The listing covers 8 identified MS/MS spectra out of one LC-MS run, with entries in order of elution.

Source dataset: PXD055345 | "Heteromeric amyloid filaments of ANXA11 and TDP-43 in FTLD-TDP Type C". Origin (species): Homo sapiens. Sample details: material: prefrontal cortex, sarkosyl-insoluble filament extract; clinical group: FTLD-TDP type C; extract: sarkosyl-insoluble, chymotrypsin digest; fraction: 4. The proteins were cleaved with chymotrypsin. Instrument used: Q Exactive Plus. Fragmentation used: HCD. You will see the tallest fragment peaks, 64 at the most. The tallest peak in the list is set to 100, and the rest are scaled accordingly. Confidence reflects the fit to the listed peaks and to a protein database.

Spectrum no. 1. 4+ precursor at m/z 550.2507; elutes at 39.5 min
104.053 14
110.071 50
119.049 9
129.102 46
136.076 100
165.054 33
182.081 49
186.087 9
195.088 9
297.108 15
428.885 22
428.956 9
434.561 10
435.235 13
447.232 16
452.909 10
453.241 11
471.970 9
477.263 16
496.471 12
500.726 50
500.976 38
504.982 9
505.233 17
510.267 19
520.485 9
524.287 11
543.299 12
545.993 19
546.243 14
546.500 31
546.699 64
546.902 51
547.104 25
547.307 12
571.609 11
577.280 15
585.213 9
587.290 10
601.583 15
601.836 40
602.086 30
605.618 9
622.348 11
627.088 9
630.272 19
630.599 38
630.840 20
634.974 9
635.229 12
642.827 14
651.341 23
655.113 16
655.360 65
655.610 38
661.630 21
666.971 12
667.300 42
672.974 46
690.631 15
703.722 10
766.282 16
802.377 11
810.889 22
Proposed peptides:
1. KGQQGQKRFQDMMGHGSDY, 0.90
Backbone bonds with an ion: 7 of 18 | Species: Homo sapiens
What each peak is: 182.081 (y1), 297.108 (y2), 766.282 (y7), 690.631 (y18³⁺), 651.341 (b11²⁺), 434.561 (b11³⁺), 810.889 (b14²⁺), 605.618 (b16³⁺), 672.974 (b18³⁺), 642.827 (b11-NH3²⁺), 802.377 (b14-NH3²⁺), 545.993 (precursor-NH3⁴⁺), 104.053 (imm. M), 110.071 (imm. H), 136.076 (imm. Y), 546.243 (precursor-NH3⁴⁺ iso1)

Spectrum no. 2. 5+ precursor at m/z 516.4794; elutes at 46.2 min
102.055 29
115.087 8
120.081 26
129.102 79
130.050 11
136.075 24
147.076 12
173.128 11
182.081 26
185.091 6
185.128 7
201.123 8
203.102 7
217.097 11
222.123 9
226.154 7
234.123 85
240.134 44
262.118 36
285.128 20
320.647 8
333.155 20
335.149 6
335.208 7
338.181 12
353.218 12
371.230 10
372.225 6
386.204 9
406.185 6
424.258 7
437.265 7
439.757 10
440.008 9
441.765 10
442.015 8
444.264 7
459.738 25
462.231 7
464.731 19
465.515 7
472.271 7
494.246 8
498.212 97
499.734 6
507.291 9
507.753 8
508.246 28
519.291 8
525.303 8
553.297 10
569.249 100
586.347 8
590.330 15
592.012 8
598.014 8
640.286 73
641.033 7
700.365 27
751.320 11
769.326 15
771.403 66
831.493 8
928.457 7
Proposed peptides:
1. EKIATPKVKNQLKETTEAAC[+57.0215]RY, 0.90
Backbone bonds with an ion: 7 of 21 | Species: Homo sapiens
What each peak is: 182.081 (y1), 338.181 (y2), 498.212 (y3), 569.249 (y4), 285.128 (y4²⁺), 640.286 (y5), 320.647 (y5²⁺), 769.326 (y6), 371.230 (b3), 751.320 (y6-H2O), 240.134 (b2-H2O), 353.218 (b3-H2O), 424.258 (b4-H2O), 525.303 (b5-H2O), 102.055 (a1), 185.091 (internal TT-H2O), 185.128 (internal IA), 203.102 (internal TT), 226.154 (internal PK), 136.075 (imm. Y)

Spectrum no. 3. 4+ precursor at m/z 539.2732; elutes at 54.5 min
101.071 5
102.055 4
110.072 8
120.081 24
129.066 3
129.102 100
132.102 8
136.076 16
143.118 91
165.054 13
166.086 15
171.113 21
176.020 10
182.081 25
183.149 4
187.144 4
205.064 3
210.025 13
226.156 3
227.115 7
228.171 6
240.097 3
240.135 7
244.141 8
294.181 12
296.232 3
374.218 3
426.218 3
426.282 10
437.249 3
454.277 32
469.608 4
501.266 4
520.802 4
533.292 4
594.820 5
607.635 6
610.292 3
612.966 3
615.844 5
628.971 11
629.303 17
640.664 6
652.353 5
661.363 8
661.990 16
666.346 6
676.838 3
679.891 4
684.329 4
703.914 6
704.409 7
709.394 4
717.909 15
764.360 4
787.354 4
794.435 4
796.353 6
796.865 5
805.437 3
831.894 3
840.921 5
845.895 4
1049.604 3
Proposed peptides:
1. GIVGM[+15.9949]ANKGDC[+57.0215]LQKGESVKF, 0.90
Backbone bonds with an ion: 8 of 19 | Species: Homo sapiens
What each peak is: 166.086 (y1), 294.181 (y2), 666.346 (y6), 794.435 (y7), 684.329 (y12²⁺), 840.921 (y15²⁺), 628.971 (y17³⁺), 661.990 (y18³⁺), 171.113 (b2), 143.118 (a2), 101.071 (imm. Q), 102.055 (imm. E), 120.081 (imm. F), 629.303 (y17³⁺ iso1)

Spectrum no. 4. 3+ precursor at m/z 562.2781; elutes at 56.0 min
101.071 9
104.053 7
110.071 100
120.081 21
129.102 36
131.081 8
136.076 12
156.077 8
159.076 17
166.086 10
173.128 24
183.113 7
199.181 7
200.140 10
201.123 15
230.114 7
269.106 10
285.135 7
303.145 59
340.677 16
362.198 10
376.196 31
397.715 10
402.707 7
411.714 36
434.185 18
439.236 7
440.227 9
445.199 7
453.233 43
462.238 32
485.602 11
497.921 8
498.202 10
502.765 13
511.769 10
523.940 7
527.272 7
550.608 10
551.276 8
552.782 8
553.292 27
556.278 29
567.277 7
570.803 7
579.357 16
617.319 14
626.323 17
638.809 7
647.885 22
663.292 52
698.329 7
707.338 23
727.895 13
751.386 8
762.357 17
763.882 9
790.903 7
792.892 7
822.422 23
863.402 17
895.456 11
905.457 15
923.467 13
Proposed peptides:
1. TGLHRDAATVTQMHF, 0.99
Backbone bonds with an ion: 11 of 14 | Species: Homo sapiens
What each peak is: 166.086 (y1), 303.145 (y2), 434.185 (y3), 663.292 (y5), 762.357 (y6), 863.402 (y7), 638.809 (y11²⁺), 707.338 (y12²⁺), 763.882 (y13²⁺), 159.076 (b2), 340.677 (b6²⁺), 751.386 (b7), 376.196 (b7²⁺), 822.422 (b8), 411.714 (b8²⁺), 923.467 (b9), 462.238 (b9²⁺), 511.769 (b10²⁺), 626.323 (b12²⁺), 285.135 (y2-H2O), 698.329 (y12-H2O²⁺), 402.707 (b8-H2O²⁺), 905.457 (b9-H2O), 453.233 (b9-H2O²⁺), 502.765 (b10-H2O²⁺), 553.292 (b11-H2O²⁺), 617.319 (b12-H2O²⁺), 131.081 (a2), 556.278 (precursor-H2O³⁺), 173.128 (internal TV-CO), 183.113 (internal TV-H2O), 201.123 (internal TV), 230.114 (internal TQ), 269.106 (internal MH), 101.071 (imm. Q), 104.053 (imm. M), 110.071 (imm. H), 120.081 (imm. F)

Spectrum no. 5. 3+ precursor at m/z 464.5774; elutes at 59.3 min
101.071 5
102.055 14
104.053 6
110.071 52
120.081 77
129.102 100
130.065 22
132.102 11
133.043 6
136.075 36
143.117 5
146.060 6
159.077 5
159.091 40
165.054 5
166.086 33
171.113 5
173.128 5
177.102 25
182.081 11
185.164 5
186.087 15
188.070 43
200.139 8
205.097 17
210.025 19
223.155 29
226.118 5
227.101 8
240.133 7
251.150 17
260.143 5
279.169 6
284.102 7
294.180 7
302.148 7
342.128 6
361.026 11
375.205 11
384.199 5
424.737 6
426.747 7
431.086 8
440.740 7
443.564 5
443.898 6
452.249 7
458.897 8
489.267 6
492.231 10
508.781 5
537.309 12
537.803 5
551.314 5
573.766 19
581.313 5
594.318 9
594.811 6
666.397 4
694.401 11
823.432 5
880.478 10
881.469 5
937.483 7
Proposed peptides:
1. HIEVNRVPAGNW, 0.99
Backbone bonds with an ion: 6 of 11 | Species: Homo sapiens
What each peak is: 205.097 (y1), 251.150 (b2), 240.133 (b4²⁺), 375.205 (b6²⁺), 424.737 (b7²⁺), 508.781 (b9²⁺), 594.318 (b11²⁺), 223.155 (a2), 458.897 (precursor-NH3³⁺), 226.118 (internal PAG), 102.055 (imm. E), 110.071 (imm. H), 159.091 (imm. W)

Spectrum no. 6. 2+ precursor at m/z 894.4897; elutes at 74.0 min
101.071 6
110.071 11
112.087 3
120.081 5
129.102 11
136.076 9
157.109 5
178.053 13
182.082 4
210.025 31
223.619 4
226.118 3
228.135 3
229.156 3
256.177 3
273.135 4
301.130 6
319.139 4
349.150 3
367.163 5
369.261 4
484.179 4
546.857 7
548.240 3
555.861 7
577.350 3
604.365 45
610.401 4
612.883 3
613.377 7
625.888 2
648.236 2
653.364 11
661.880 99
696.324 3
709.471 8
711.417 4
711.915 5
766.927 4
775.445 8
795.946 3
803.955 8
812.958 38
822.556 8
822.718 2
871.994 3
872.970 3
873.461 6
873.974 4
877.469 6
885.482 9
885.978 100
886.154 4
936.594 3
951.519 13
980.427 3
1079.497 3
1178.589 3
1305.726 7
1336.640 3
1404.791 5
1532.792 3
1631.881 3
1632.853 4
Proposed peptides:
1. RVIQIVINRDDVQGY, 0.99
Backbone bonds with an ion: 13 of 14 | Species: Homo sapiens
What each peak is: 182.082 (y1), 367.163 (y3), 1079.497 (y9), 1178.589 (y10), 1532.792 (y13), 1631.881 (y14), 256.177 (b2), 369.261 (b3), 610.401 (b5), 709.471 (b6), 822.556 (b7), 936.594 (b8), 546.857 (b9²⁺), 604.365 (b10²⁺), 661.880 (b11²⁺), 711.417 (b12²⁺), 775.445 (b13²⁺), 803.955 (b14²⁺), 349.150 (y3-H2O), 1305.726 (b11-NH3), 653.364 (b11-NH3²⁺), 1404.791 (b12-NH3), 766.927 (b13-NH3²⁺), 885.482 (precursor-H2O²⁺), 885.978 (precursor-NH3²⁺), 228.135 (internal IN), 101.071 (imm. Q), 112.087 (imm. R-NH3), 136.076 (imm. Y), 711.915 (b12²⁺ iso1)

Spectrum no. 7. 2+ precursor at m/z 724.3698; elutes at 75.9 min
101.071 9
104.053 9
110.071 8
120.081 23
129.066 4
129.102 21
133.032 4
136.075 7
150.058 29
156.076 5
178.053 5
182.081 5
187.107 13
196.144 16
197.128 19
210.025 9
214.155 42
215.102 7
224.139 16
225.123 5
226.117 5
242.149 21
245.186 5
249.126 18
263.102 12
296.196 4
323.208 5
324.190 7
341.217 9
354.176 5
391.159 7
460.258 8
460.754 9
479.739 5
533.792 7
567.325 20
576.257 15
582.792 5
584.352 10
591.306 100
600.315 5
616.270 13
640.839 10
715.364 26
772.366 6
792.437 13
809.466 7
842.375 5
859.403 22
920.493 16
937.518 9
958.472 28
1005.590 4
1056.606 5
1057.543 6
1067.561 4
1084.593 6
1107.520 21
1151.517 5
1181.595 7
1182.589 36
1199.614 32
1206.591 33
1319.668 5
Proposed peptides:
1. QLVSRPQQFDVM, 0.90
Backbone bonds with an ion: 9 of 11
What each peak is: 150.058 (y1), 249.126 (y2), 1107.520 (y9), 1206.591 (y10), 1319.668 (y11), 242.149 (b2), 341.217 (b3), 584.352 (b5), 809.466 (b7), 937.518 (b8), 1084.593 (b9), 1199.614 (b10), 600.315 (b10²⁺), 224.139 (b2-H2O), 225.123 (b2-NH3), 323.208 (b3-H2O), 324.190 (b3-NH3), 567.325 (b5-NH3), 792.437 (b7-NH3), 920.493 (b8-NH3), 460.258 (b8-H2O²⁺), 460.754 (b8-NH3²⁺), 1067.561 (b9-NH3), 533.792 (b9-H2O²⁺), 1181.595 (b10-H2O), 1182.589 (b10-NH3), 591.306 (b10-H2O²⁺), 640.839 (b11-H2O²⁺), 101.071 (a1), 214.155 (a2), 715.364 (precursor-H2O²⁺), 187.107 (internal VS), 215.102 (internal DV), 226.117 (internal PQ), 263.102 (internal FD), 354.176 (internal PQQ), 391.159 (internal QFD), 616.270 (internal PQQFD), 104.053 (imm. M), 120.081 (imm. F)

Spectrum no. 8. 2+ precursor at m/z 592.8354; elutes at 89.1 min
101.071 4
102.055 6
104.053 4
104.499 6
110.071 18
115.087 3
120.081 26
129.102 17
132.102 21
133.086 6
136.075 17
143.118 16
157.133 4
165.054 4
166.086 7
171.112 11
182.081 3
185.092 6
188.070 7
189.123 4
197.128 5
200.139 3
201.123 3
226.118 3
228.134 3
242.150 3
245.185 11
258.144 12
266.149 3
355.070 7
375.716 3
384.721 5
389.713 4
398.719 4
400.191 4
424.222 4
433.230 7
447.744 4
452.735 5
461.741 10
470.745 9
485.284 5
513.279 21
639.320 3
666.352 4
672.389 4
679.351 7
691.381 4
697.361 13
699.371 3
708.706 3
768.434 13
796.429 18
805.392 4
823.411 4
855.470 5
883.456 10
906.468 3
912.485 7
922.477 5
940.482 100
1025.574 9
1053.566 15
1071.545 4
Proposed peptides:
1. ERNLPSVSGLL, 0.99
Backbone bonds with an ion: 7 of 10 | Species: Homo sapiens
What each peak is: 132.102 (y1), 245.185 (y2), 672.389 (y7), 400.191 (b3), 513.279 (b4), 697.361 (b6), 796.429 (b7), 398.719 (b7²⁺), 883.456 (b8), 940.482 (b9), 470.745 (b9²⁺), 1053.566 (b10), 679.351 (b6-H2O), 389.713 (b7-H2O²⁺), 433.230 (b8-H2O²⁺), 922.477 (b9-H2O), 461.741 (b9-H2O²⁺), 102.055 (a1), 485.284 (a4), 768.434 (a7), 855.470 (a8), 912.485 (a9), 1025.574 (a10), 143.118 (internal GL-CO), 171.112 (internal GL), 185.092 (internal PS), 200.139 (internal NL-CO), 228.134 (internal NL), 258.144 (internal SGL)